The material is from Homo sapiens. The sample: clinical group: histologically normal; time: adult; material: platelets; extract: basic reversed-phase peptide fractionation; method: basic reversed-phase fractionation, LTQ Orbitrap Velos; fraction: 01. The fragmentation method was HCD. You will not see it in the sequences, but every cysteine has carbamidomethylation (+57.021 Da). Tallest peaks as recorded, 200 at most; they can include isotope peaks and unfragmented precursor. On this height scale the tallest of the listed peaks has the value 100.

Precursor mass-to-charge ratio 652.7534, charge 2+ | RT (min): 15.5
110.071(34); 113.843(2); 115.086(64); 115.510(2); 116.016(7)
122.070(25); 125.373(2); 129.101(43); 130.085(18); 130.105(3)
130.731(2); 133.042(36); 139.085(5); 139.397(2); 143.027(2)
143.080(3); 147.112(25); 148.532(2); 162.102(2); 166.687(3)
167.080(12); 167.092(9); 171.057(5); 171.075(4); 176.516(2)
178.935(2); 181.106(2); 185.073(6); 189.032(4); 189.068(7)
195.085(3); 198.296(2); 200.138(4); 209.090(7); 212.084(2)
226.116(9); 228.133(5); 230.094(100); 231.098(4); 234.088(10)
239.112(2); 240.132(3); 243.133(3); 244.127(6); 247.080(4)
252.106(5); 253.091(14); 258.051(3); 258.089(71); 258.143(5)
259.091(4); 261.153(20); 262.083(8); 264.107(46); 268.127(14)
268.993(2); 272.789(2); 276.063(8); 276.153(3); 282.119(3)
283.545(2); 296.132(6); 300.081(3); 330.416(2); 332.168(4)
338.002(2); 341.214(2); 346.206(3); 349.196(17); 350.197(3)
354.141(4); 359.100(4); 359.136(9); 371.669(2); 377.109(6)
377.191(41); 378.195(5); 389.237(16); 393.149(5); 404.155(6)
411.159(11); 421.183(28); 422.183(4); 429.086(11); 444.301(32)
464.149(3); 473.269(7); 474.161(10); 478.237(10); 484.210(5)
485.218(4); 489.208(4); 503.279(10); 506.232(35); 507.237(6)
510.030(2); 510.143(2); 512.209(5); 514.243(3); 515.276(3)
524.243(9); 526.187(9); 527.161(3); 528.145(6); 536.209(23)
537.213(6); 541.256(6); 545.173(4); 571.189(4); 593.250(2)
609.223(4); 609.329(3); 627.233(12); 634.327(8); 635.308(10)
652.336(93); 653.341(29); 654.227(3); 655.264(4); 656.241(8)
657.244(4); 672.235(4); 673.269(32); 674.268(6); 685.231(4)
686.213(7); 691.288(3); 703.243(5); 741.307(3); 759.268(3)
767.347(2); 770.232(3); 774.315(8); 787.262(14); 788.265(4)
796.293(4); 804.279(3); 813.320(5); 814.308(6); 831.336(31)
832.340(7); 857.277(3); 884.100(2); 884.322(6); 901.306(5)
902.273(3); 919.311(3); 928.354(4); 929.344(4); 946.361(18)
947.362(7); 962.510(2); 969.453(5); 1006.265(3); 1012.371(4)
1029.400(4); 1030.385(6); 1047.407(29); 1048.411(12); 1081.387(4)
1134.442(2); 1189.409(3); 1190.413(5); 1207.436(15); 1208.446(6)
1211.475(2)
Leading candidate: PCTDGTHDCNK
Assignment confidence: high
Modified residues: only the fixed ones
Calculated monoisotopic mass: 1303.4921 Da
Error: +0.1 ppm
Bonds covered: 10 of 10
Protein: Thrombospondin-1 (THBS1, P07996)
Protein positions: 649-659
Protein's organism: Homo sapiens
Precursor neutral mass: 1303.492 Da
Order taken from the database: none
Ion assignments: 110.071 (immonium H) | 129.101 (y1-H2O) | 130.085 (y1-NH3) | 130.105 (y1-H2O M+1) | 133.042 (immonium C(cam)) | 147.112 (y1) | 230.094 (a2) | 231.098 (a2 M+1) | 234.088 (CT-CO internal) | 239.112 (TH internal) | 244.127 (y2-NH3) | 253.091 (HD internal) | 258.089 (b2) | 259.091 (b2 M+1) | 261.153 (y2) | 262.083 (CT internal) | 276.063 (DC internal) | 296.132 (GTH internal) | 354.141 (THD internal) | 359.100 (CTD-H2O internal) | 359.136 (b3) | 377.109 (CTD internal) | 404.155 (y3-NH3) | 411.159 (DGTH internal) | 421.183 (y3) | 422.183 (y3 M+1) | 474.161 (b4) | 527.161 (HDCN internal) | 536.209 (y4) | 537.213 (y4 M+1) | 656.241 (y5-NH3) | 657.244 (y5-NH3 M+1) | 673.269 (y5) | 674.268 (y5 M+1) | 774.315 (y6) | 813.320 (y7-H2O) | 814.308 (y7-NH3) | 831.336 (y7) | 832.340 (y7 M+1) | 928.354 (y8-H2O) | 946.361 (y8) | 947.362 (y8 M+1) | 1029.400 (y9-H2O) | 1030.385 (y9-NH3) | 1047.407 (y9) | 1048.411 (y9 M+1) | 1190.413 (y10-NH3) | 1207.436 (y10) | 1208.446 (y10 M+1)